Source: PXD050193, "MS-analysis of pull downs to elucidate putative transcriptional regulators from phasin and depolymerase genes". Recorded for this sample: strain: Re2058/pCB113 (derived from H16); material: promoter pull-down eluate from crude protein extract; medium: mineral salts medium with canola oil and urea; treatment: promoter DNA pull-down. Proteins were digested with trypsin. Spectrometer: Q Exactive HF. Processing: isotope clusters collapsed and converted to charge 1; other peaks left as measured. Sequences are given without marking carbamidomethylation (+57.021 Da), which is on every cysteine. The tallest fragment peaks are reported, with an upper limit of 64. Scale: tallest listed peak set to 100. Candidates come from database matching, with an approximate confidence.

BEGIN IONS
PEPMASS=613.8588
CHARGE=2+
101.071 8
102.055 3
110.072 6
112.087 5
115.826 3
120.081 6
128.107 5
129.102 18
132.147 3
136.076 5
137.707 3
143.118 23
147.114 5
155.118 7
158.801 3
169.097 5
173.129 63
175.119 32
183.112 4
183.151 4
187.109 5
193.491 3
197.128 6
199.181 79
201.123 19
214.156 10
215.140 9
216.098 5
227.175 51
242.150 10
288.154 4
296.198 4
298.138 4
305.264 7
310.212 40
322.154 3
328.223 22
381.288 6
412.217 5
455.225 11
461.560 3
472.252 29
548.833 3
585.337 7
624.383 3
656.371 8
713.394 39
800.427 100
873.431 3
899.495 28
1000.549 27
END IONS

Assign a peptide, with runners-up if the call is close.
LLTVSGALPAER
Assignment confidence: firm, 99%

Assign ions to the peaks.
{"E immonium": 102.06, "R-NH3 immonium": 112.09, "internal PA": 169.10, "internal TV-CO": 173.13, "y1": 175.12, "internal TV-H2O": 183.11, "internal VS": 187.11, "internal LT-H2O": 197.13, "a2": 199.18, "internal TV": 201.12, "internal LT": 215.14, "internal SGA": 216.10, "b2": 227.18, "internal GAL": 242.15, "internal TVS": 288.15, "internal PAE": 298.14, "b3-H2O": 310.21, "b3": 328.22, "y4-NH3": 455.23, "y4": 472.25, "y5": 585.34, "y6": 656.37, "y7": 713.39, "y8": 800.43, "y9": 899.50, "y10": 1000.55}

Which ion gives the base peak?
The peak at m/z 800.427 comes from y8, that is, the last 8 residues (SGALPAER), charge 1+.